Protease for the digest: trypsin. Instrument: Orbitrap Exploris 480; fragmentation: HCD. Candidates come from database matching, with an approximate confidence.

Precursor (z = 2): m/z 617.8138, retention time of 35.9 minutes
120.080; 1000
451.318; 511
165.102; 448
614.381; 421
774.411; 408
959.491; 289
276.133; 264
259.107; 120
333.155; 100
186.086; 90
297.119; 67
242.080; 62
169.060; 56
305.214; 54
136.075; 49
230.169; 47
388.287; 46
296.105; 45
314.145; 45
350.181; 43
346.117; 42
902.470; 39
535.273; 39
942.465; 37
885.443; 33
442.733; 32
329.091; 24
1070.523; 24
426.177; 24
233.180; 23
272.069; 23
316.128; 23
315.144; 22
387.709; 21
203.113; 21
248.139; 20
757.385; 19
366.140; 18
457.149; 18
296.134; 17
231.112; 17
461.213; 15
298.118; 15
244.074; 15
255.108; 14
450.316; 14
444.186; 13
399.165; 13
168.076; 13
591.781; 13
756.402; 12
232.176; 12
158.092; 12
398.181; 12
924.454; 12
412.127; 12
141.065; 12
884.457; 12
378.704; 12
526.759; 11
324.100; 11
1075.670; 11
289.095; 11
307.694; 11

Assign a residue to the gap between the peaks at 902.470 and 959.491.
Gap 57.021: glycine (G), residue mass 57.021.

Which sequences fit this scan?
FQGQC[+57.0215]YK[+304.2071]
Conf.: almost certain, 99%

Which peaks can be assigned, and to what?
m/z 120.08: imm. F
m/z 136.08: imm. Y
m/z 158.09: int(QG-CO)
m/z 186.09: int(QG)
m/z 248.14: a2
m/z 259.11: b2-NH3
m/z 276.13: b2
m/z 289.10: int(QC[+57.0215])
m/z 296.11: int(C[+57.0215]Y-CO)
m/z 305.21: cleaved tag
m/z 314.15: int(QGQ)
m/z 315.14: b3-H2O
m/z 316.13: b3-NH3
m/z 324.10: int(C[+57.0215]Y)
m/z 333.16: b3
m/z 346.12: int(GQC[+57.0215])
m/z 444.19: b4-NH3
m/z 451.32: y1
m/z 461.21: b4
m/z 614.38: y2
m/z 756.40: y3-H2O
m/z 757.39: y3-NH3
m/z 774.41: y3
m/z 884.46: y4-H2O
m/z 885.44: y4-NH3
m/z 902.47: y4
m/z 942.47: y5-NH3
m/z 959.49: y5
m/z 1070.52: y6-NH3